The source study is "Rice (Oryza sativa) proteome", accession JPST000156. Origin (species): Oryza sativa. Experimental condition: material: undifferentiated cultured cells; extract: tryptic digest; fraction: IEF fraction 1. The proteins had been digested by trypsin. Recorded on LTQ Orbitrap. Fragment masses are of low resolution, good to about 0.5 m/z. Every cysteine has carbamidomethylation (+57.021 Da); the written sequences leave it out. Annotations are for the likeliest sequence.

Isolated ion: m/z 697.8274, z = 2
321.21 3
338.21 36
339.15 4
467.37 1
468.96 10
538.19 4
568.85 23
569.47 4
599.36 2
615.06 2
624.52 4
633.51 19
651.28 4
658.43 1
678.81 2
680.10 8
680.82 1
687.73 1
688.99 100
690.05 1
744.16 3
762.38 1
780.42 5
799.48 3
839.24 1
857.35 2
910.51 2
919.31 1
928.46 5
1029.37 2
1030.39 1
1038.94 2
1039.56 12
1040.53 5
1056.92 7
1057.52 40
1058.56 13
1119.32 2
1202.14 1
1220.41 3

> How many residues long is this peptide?
Residue count: 11.

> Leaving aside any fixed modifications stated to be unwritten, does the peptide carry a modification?
No modifications to list.

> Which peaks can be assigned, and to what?
338.21 y2, 538.19 y4, 651.28 y5, 780.42 y6, 468.96 y7(2+), 568.85 y9(2+), 633.51 y10(2+), 744.16 b6, 857.35 b7, 928.46 b8, 1057.52 b9, 1220.41 b10, 321.21 y2-NH3, 1039.56 b9-H2O, 1029.37 a9, 688.99 parent-H2O(2+), 1058.56 b9 iso1

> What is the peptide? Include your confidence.
EEAEREIAEYR [99%]

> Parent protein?
Vacuolar ATP synthase subunit G 1 (OJ1111_E07.26-1, Q6ZHJ9), residues 104 to 114; the same sequence is also encoded elsewhere (other genes: 2).